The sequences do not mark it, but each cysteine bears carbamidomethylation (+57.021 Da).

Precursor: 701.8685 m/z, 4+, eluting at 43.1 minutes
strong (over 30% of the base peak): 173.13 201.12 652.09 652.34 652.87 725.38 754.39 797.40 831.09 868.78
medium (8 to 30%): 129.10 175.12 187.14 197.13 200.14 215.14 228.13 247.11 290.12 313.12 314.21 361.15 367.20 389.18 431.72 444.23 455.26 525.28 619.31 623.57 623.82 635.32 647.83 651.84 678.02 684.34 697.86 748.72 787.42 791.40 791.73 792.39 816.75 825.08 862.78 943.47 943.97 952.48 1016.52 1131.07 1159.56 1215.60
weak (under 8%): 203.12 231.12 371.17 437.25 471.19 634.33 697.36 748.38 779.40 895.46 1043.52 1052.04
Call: TVLTESAAKNTDAVRAAKDEVSESRR 99%
Molecular formula: C114H198N38O44 | Intensity explained: 69% | Protein: Neurofilament light polypeptide (NEFL, P07196) | Location: 285-310 | Precursor neutral mass: 2803.445 Da | Order not fixed by the main ion series: T1-V2, T11-D12, V14-D19, S22-R25
Peak annotations: {"a2": 173.13, "y23+++": 831.09, "y21+++": 754.39, "y24+++": 868.78, "b2": 201.12, "y22+++": 797.40, "b13++ 13C": 652.34, "y20+++": 725.38, "b13++": 651.84, "y1": 175.12, "y7++": 431.72, "y23++++ 13C": 623.82, "y14+++": 525.28, "int LT": 215.14, "y14++": 787.42, "y18+++": 678.02, "y23++++": 623.57, "y6++": 367.20, "y17+++": 635.32, "y17++": 952.48, "int LT-CO": 187.14, "b3": 314.21, "y17-NH3++": 943.97, "int AK": 200.14, "y21++": 1131.07, "y18++": 1016.52, "y17-H2O++": 943.47, "int LT-H2O": 197.13, "y10-NH3": 1159.56, "p-H2O++++": 697.36, "y16++": 895.46, "y19++": 1052.04, "y5": 634.33, "y19-NH3++": 1043.52}

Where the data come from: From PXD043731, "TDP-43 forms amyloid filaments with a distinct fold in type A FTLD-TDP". Source organism: Homo sapiens. For digestion, chymotrypsin was used. Precursors were fragmented using HCD; instrument: Orbitrap Eclipse.